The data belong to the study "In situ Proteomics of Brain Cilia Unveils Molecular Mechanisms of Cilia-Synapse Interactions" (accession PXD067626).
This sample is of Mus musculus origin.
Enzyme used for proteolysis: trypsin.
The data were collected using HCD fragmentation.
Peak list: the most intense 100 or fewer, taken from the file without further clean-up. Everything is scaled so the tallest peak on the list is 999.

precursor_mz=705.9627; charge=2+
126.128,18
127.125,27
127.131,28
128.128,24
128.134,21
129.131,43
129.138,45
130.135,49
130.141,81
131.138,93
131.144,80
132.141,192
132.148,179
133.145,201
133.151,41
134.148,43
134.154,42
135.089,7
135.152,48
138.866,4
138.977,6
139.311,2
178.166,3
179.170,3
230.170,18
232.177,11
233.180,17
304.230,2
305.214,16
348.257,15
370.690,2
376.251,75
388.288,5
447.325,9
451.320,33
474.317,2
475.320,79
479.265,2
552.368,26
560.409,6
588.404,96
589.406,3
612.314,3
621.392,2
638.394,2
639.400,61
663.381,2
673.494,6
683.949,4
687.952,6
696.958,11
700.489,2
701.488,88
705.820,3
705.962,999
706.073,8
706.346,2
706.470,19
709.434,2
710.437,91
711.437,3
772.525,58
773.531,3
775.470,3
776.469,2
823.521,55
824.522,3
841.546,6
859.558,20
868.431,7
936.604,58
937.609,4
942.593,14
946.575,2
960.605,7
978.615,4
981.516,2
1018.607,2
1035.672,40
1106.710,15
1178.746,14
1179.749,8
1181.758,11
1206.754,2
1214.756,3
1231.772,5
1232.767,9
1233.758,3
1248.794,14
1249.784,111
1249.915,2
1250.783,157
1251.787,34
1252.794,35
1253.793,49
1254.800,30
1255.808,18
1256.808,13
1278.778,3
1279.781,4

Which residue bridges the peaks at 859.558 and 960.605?
The step is 101.047; threonine (T) has residue mass 101.048 and matches it.

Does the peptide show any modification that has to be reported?
Yes, modified as follows: a TMTpro tag on the N-terminus and a TMTpro tag on K8.

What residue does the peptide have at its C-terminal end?
Lysine, symbol K.

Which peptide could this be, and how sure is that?
1. [TMTpro]-AVLIASTK[TMTpro] 99%

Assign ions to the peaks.
705.962 prec++, 133.145 reporter ion, 132.141 reporter ion, 132.148 reporter ion, 588.404 b_3, 131.138 reporter ion, 710.437 y_4, 701.488 b_4, 130.141 reporter ion, 131.144 reporter ion, 475.320 b_2, 376.251 b_1, 639.400 y_3, 772.525 b_5, 936.604 y_6, 823.521 y_5, 130.135 reporter ion, 135.152 reporter ion, 129.138 reporter ion, 134.148 reporter ion, 129.131 reporter ion, 134.154 reporter ion, 133.151 reporter ion, 1035.672 y_7, 451.320 y_1, 127.131 reporter ion, 127.125 reporter ion, 552.368 y_2, 128.128 reporter ion, 128.134 reporter ion, 859.558 b_6, 706.470 prec++ isotope, 126.128 reporter ion, 305.214 intact tag, 348.257 a_1, 942.593 b_7-H2O, 696.958 prec-H2O++, 447.325 a_2, 960.605 b_7, 673.494 a_4, 560.409 a_3, 841.546 b_6-H2O, 937.609 y_6 isotope, 589.406 b_3 isotope, 711.437 y_4 isotope, 824.522 y_5 isotope, 773.531 b_5 isotope, 621.392 y_3-H2O

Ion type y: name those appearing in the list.
y1, y2, y3, y4, y5, y6 and y7.

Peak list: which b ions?
b1, b2, b3, b4, b5, b6 and b7.

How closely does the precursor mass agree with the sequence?
The mass error is +0.4 ppm, as the calculated m/z is 705.9624.